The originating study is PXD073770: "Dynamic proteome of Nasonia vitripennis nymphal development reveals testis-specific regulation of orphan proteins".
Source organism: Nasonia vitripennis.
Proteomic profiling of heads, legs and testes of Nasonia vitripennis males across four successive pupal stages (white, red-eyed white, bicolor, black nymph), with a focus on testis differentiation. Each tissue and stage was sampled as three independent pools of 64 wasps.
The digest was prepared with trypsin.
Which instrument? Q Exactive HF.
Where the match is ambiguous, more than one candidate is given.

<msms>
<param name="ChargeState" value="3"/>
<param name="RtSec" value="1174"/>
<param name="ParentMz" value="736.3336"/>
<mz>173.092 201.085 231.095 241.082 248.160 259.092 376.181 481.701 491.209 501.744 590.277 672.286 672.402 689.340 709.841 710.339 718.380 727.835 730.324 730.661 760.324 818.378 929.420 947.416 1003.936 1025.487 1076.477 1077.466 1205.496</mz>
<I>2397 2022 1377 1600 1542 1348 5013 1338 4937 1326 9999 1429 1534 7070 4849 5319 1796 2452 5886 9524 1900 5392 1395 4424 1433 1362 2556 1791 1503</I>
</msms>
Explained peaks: y3 +NDK 376.181, y4 +D 491.209, y5 +V 590.277, y6 +V 689.340, y7 +E 818.378, y8 +E 947.416, y9 +E 1076.477, y10 +E 1205.496, y17^2 1003.936, b2 +EA 201.085, b9^2 501.744, y8-18 929.420, a2 173.092, precursor-18^3 730.324, precursor-17^3 730.661, internal EE-28 231.095, internal EE-18 241.082, internal EE 259.092
Candidate: EAAKESKEEEEEEVVDNDK [firm]
Mods: none | Precursor error: +1.3 ppm | Intensity explained: 73% | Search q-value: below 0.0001 | Precursor neutral mass: 2205.979 Da